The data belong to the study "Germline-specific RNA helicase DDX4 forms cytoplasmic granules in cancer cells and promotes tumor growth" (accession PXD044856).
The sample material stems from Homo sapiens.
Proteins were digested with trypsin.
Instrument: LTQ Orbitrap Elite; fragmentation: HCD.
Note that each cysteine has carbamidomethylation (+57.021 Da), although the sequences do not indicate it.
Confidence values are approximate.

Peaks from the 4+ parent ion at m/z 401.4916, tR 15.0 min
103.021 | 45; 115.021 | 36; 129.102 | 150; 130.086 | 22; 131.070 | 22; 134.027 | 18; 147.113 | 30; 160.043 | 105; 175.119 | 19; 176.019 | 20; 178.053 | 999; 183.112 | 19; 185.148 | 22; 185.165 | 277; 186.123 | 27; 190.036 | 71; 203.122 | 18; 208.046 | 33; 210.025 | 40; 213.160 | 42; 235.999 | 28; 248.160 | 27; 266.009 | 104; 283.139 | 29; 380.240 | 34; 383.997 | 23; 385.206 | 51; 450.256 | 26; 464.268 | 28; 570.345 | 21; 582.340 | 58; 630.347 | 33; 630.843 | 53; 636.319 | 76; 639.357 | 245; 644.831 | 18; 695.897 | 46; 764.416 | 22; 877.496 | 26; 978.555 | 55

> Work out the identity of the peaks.
m/z 147.113: y_1
m/z 248.160: y_2
m/z 450.256: y_4
m/z 636.319: y_6
m/z 764.416: y_7
m/z 877.496: y_8
m/z 978.555: y_9
m/z 582.340: y_11 2+
m/z 639.357: y_12 2+
m/z 695.897: y_13 2+
m/z 464.268: y_13 3+
m/z 213.160: b_2
m/z 129.102: y_1-H2O
m/z 130.086: y_1-NH3
m/z 630.347: y_12-H2O 2+
m/z 630.843: y_12-NH3 2+
m/z 185.165: a_2

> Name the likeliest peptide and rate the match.
  LVINGKTLKGETTTK (confident, 99%)